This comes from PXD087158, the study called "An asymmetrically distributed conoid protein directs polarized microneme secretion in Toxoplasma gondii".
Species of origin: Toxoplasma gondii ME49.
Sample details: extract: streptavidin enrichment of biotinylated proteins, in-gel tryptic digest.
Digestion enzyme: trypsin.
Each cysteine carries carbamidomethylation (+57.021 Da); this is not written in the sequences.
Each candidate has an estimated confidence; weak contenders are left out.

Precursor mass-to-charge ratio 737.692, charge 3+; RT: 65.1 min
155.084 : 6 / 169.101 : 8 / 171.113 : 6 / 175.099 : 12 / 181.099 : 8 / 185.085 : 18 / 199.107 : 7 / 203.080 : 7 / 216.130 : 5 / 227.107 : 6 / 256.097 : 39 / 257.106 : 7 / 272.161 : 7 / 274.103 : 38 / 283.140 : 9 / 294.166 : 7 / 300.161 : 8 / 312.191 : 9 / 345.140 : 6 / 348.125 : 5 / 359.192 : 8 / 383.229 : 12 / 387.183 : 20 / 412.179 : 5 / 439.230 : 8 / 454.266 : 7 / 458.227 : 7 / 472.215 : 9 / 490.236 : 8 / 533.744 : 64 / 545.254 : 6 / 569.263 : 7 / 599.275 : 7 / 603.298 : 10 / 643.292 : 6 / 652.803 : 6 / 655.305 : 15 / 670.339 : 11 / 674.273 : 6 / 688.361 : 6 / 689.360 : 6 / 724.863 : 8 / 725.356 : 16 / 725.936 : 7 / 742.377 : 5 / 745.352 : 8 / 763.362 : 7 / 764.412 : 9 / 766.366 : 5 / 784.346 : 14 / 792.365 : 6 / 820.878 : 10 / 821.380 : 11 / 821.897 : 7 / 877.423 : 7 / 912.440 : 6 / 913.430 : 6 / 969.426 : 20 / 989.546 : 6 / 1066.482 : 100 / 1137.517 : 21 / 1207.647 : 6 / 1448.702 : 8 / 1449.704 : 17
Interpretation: DSALASFAPTLAPGQESEYTR
Certainty: 99%
Modified residues: none | Explained intensity: 57% | Bond coverage: 12 of 20 | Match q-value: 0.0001 | Protein: AP2 domain transcription factor AP2XII-1 (AP2XII1, S8EQW3) | Position in protein: 210-230 | Organism: Toxoplasma gondii
Peak assignments:
439.23	y3
655.31	y5
784.35	y6
969.43	y8
1066.48	y9
533.74	y9^2
1137.52	y10
569.26	y10^2
1448.70	y13
877.42	y16^2
670.34	y19^3
274.10	b3
387.18	b4
458.23	b5
545.25	b6
763.36	b8
745.35	b8-H2O
359.19	a4
171.11	internal PT-CO
181.10	internal PT-H2O
199.11	internal PT
272.16	internal SAL
283.14	internal PGQ
312.19	internal PTL
345.14	internal QES
383.23	internal APTL